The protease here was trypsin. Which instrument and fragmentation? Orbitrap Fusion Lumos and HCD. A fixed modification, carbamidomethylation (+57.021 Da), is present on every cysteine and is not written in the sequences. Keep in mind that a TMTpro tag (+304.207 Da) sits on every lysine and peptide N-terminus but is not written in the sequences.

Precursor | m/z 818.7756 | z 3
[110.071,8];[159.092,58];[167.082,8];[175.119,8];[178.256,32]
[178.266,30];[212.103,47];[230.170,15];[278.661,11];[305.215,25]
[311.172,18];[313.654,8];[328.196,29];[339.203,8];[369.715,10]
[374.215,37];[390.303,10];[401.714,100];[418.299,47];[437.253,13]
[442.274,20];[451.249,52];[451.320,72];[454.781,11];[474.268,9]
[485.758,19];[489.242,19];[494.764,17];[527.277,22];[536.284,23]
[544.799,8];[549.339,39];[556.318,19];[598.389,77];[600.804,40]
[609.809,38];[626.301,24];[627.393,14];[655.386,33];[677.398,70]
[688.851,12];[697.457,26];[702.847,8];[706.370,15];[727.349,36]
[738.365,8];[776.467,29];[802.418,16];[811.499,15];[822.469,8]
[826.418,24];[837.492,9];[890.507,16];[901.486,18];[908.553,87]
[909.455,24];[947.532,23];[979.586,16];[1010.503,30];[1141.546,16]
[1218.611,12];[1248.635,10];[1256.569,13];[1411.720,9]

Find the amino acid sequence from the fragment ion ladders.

Neutral mass 2453.305 Da (precursor m/z 818.7756, 3+).

Reading from the C-terminal end, the y series starts at water plus a proton (19.018):
y1 451.320: +432.302 = K(+304.21)
y2 598.389: +147.069 = F
y3 697.457: +99.068 = V
y4 811.499: +114.042 = N
y5 908.553: +97.054 = P
y6 979.586: +71.033 = A
The whole peptide (MH+) lies 1474.73 above the last y ion, matching an unresolved gap

b series | from N-terminus | start H+ (1.007):
b1 442.274: +441.267 = H with the terminal +304.21
b2 556.318: +114.044 = N
b3 655.386: +99.068 = V
b4 802.418: +147.032 = M(+15.99)
b5 901.486: +99.068 = V
b? 1218.611: +317.125 = possibly M + W (order not shown)

b 1218.611 plus y 979.586 differs from the neutral mass plus two protons by 257.12 = possibly A + W (order not shown)

The steps fix HNVM[Oxidation]V{317.125}{257.12}APNVFK, where a mass stands for residues that they leave open.

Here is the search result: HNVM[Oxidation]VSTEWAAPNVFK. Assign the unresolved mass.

The gap of 317.125 is STE, calculated 317.122.
The gap of 257.12 is WA, calculated 257.116.
The peptide's calculated mass is 2453.302 Da.

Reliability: secure
Annotation:
y1: 451.320
y2: 598.389
y3: 697.457
y4: 811.499
y5: 908.553
y5++: 454.781
y6: 979.586
b1: 442.274
b2: 556.318
b2++: 278.661
b3: 655.386
b3++: 328.196
b4: 802.418
b4++: 401.714
b5: 901.486
b5++: 451.249
b6++: 494.764
b8: 1218.611
b8++: 609.809
b9++: 702.847
b10++: 738.365
b5-CH4SO: 837.492
b6-H2O++: 485.758
b7-H2O++: 536.284
b8-H2O++: 600.804
a3: 627.393
int PN: 212.103
int PNV: 311.172
imm H: 110.071
imm W: 159.092
cleaved tag: 305.215